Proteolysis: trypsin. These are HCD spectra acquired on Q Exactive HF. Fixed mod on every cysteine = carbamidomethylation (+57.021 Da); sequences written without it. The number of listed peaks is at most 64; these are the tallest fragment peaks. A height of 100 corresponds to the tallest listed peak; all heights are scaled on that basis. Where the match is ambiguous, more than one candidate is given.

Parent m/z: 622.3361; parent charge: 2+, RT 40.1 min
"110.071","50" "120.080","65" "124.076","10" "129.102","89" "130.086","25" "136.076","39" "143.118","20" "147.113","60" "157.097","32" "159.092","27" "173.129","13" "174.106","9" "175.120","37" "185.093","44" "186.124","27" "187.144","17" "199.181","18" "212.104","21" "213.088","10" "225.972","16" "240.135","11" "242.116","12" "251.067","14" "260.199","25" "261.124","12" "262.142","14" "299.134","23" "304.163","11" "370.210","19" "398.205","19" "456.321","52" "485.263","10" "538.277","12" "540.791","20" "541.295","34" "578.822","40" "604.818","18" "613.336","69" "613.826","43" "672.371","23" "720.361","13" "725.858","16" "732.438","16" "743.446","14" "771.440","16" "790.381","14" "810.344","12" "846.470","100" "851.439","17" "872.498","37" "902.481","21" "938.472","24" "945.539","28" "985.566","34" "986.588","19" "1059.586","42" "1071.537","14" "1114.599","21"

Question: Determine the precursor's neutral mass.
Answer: Mass (neutral) 1242.658 Da, computed as (m/z − 1.00728) × 2.

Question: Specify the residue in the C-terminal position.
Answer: Lysine [K].

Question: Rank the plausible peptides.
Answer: SPNVNEFPVLK
Est. probability: 0.99

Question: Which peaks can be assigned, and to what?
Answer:
y7: 846.47
y1-H2O: 129.10
parent-H2O(2+): 613.34
immonium F: 120.08
y1: 147.11
y4: 456.32
b2: 185.09
parent-NH3(2+): 613.83
y9: 1059.59
y10(2+): 578.82
a2: 157.10
y8: 945.54
y2: 260.20
y1-NH3: 130.09
b3: 299.13
int. PN: 212.10
b4: 398.21
a4: 370.21
y6: 732.44

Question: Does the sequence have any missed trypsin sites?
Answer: Zero.

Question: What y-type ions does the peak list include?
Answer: y1, y2, y4, y6, y7, y8, y9 and y10.

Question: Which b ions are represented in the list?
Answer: b2, b3 and b4.